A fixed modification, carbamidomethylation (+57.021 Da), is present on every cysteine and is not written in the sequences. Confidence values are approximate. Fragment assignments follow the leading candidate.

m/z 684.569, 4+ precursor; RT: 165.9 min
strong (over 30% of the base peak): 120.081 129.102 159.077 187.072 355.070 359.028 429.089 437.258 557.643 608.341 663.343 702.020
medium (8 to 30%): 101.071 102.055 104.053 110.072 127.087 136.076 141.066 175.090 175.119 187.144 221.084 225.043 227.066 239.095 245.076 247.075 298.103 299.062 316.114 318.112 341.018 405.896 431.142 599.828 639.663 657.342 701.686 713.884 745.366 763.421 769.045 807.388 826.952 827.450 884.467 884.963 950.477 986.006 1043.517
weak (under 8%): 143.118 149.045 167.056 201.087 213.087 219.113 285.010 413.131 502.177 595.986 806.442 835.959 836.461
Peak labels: {"101.071": "Imm-Q", "102.055": "Imm-E", "104.053": "Imm-M", "159.077": "a2+", "175.119": "y1+", "187.072": "b2+", "201.087": "AE internal", "227.066": "ED-H2O internal", "245.076": "ED internal", "247.075": "MD internal", "298.103": "b3-H2O+", "316.114": "b3+", "318.112": "DAM internal", "405.896": "y10+++", "413.131": "b4-H2O+", "431.142": "b4+", "437.258": "y7++", "502.177": "b5+", "557.643": "y15+++", "595.986": "y16+++", "599.828": "y10-NH3++", "608.341": "y10++", "639.663": "y17+++", "657.342": "y11-NH3++", "663.343": "y18+++", "701.686": "y19+++", "702.020": "y19+++ isotope", "713.884": "y12-NH3++", "745.366": "y20+++", "763.421": "y13-NH3++", "769.045": "y21+++", "807.388": "y22+++", "826.952": "y15-H2O++", "827.450": "y15-NH3++", "835.959": "y15++", "836.461": "y15++ isotope", "884.467": "y16-H2O++", "884.963": "y16-NH3++", "950.477": "y17-NH3++", "986.006": "y18-NH3++", "1043.517": "y19-NH3++"}
Top candidate: DAEDAMDAMDGAVLDGRELRVQMAR
Confidence: confident
Mods: none | Elemental formula: C109H183N35O41S3 | Monoisotopic mass: 2734.2473 Da | Intensity explained: 67% | Bonds covered: 12 of 24 | Protein: Serine/arginine-rich splicing factor 2 (SRSF2, Q01130) | Species: Homo sapiens | Observed mass: 2734.247 Da | Residues whose order the peaks leave open: D1-A2, G11-D15, G16-E18, L19-A24

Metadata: The sample originates from Homo sapiens. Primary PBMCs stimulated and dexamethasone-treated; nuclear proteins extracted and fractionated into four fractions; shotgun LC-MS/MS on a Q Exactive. The sample: material: peripheral blood mononuclear cells; treatment: inflammatory stimulation plus dexamethasone; extract: nuclear proteins; method: Q Exactive LC-MS/MS. The digestion used trypsin. Fragmentation was carried out by HCD.